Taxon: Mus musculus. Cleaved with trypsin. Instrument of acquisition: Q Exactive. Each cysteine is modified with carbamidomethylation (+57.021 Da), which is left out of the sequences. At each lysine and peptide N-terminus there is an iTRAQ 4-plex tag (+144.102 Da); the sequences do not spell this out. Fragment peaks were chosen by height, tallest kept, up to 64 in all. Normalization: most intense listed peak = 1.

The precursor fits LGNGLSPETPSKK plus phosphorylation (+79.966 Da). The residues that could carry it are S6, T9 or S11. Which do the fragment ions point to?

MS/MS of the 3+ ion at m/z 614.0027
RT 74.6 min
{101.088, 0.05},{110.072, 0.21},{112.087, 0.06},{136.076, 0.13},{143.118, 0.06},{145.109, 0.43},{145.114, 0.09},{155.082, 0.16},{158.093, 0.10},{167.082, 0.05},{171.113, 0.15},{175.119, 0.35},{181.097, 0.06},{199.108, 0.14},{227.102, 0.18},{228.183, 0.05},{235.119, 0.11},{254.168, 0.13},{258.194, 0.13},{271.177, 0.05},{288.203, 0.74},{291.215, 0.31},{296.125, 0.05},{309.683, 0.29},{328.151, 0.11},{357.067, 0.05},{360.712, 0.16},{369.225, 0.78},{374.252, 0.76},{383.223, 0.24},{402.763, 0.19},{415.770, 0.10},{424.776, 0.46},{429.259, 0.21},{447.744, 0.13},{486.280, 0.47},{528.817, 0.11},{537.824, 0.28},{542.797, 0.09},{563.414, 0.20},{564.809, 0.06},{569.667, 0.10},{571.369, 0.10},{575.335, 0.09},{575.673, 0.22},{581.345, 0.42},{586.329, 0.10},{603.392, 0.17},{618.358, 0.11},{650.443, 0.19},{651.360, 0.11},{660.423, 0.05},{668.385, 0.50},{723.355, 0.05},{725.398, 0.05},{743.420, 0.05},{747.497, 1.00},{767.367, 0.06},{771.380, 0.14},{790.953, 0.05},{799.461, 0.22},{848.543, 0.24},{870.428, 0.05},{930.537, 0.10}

Localized to S6: LGNGLS(ph)PETPSKK. S6 fits y5++ at 424.776, y7++ at 537.824 and y5 at 848.543; the alternative, T9, fails to. y4++ at 374.252, y5++ at 424.776 and y4 at 747.497: consistent with S6, not with S11.

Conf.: secure, 99%
Matched peaks:
143.118	internal GL-CO
145.109	cleaved tag
171.113	internal GL
181.097	internal TP-H2O
199.108	internal TP
227.102	internal PE
258.194	b1
291.215	y1
328.151	internal PET
374.252	y4++
415.770	y5-H2O++
424.776	y5++
429.259	b3
486.280	b4
528.817	y7-H2O++
537.824	y7++
563.414	y2
581.345	prec-H3PO4+++
650.443	y3
668.385	b6-H3PO4
747.497	y4
848.543	y5